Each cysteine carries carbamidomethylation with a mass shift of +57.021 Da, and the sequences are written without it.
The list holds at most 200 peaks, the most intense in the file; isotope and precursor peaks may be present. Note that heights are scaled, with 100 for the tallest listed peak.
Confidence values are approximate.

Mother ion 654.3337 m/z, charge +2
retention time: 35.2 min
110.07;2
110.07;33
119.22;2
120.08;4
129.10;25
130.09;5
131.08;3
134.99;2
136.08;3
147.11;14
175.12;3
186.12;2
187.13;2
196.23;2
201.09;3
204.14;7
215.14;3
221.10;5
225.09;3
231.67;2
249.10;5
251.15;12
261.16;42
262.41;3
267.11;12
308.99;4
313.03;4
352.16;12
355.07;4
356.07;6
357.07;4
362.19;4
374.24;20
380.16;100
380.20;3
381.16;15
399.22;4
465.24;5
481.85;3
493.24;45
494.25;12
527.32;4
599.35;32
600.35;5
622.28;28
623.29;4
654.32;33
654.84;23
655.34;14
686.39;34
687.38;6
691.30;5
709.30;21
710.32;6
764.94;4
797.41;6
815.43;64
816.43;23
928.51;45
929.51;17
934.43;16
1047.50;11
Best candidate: [+42.0106]-AEHLESPQLGGK
Estimated probability: 99%
Monoisotopic mass: 1306.6517 Da; Share of listed intensity explained: 81%; Organism: Homo sapiens; Observed mass: 1306.653 Da; Order not shown by the fragments: A1-H3, P7-Q8
Assignments:
ion	m/z
immonium H	110.07
y1-H2O	129.10
y1-NH3	130.09
y1	147.11
y2-H2O	186.12
y2	204.14
b2-H2O	225.09
internal EH-H2O	249.10
internal HL	251.15
y3	261.16
internal EH	267.11
a3	352.16
y4	374.24
b3	380.16
b3 isotope	381.16
a4	465.24
b4	493.24
b4 isotope	494.25
y6	599.35
y6 isotope	600.35
b5	622.28
b5 isotope	623.29
y7	686.39
y7 isotope	687.38
b6-H2O	691.30
b6	709.30
y8-H2O	797.41
y8	815.43
y8 isotope	816.43
y9	928.51
y9 isotope	929.51
b8	934.43
b9	1047.50

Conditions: Material from Homo sapiens was analysed. Proteolysis was carried out with trypsin. MS/MS fragmentation: HCD.